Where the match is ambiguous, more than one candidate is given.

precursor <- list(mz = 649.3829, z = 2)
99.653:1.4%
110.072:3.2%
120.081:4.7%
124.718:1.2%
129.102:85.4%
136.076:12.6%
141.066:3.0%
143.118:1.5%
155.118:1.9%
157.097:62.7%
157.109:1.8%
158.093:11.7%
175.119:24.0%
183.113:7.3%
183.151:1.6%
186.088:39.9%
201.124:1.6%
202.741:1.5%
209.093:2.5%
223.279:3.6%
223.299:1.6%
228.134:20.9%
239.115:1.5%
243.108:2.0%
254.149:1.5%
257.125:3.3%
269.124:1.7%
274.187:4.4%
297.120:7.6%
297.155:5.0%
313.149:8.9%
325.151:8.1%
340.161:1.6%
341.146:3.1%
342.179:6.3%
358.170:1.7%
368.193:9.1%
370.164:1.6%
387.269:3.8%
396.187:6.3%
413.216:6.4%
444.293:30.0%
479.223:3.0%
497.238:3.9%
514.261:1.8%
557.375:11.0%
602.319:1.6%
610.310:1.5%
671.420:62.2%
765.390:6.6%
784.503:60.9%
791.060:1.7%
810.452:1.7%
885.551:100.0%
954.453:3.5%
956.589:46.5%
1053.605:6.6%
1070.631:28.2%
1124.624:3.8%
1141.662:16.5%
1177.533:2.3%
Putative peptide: GVANATINLGIVR
Probability correct: 99%
Mods: none | Calculated mass: 1296.7514 Da | Species: Nitrososphaera viennensis | Precursor neutral mass: 1296.751 Da | Order taken from the database: G1-V2
Interpreted peaks:
129.102 → a2
157.097 → b2
157.109 → y1-H2O
158.093 → y1-NH3
175.119 → y1
186.088 → internal-AN
228.134 → b3
257.125 → internal-ANA
274.187 → y2
325.151 → b4-NH3
342.179 → b4
358.170 → internal-ANAT
387.269 → y3
396.187 → b5-NH3
413.216 → b5
444.293 → y4
497.238 → b6-NH3
514.261 → b6
557.375 → y5
671.420 → y6
784.503 → y7
885.551 → y8
956.589 → y9
1053.605 → y10-NH3
1070.631 → y10
1141.662 → y11

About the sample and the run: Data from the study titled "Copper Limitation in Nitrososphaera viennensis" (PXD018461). Sample organism: Nitrososphaera viennensis EN76. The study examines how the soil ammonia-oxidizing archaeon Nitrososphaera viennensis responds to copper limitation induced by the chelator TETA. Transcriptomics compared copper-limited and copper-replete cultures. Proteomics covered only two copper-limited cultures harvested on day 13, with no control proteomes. Digestion enzyme: trypsin. Spectrometer: Q Exactive Plus. Fragments with a clear isotope pattern were recalculated as singly charged ions.